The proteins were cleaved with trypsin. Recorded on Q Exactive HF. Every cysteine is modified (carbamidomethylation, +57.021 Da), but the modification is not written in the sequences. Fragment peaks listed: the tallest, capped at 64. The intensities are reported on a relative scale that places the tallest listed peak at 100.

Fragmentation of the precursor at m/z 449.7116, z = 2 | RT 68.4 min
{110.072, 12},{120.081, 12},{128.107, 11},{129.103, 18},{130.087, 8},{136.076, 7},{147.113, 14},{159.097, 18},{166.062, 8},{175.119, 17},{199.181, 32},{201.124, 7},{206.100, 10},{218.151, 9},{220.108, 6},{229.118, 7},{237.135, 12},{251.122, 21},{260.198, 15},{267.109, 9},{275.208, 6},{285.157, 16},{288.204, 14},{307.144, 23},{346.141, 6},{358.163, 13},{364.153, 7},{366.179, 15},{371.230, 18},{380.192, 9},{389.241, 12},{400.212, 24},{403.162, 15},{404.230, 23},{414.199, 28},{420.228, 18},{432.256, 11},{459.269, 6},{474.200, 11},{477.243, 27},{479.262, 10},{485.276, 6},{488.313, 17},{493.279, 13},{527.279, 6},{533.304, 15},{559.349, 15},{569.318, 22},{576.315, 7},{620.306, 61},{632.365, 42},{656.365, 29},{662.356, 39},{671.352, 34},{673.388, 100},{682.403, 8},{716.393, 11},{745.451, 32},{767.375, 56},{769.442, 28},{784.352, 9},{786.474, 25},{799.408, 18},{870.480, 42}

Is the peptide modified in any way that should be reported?
No.

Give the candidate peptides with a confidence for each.
MFSEWAK 0.98

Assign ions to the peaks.
620.306 y5
767.375 y6
404.230 y3
251.122 a2
129.103 y1-H2O
147.113 y1
120.081 imm(F)
218.151 y2
130.087 y1-NH3
201.124 y2-NH3

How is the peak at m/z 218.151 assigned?
The ion y2 gives the peak at m/z 218.151; it corresponds to the last 2 residues (AK), charge 1+.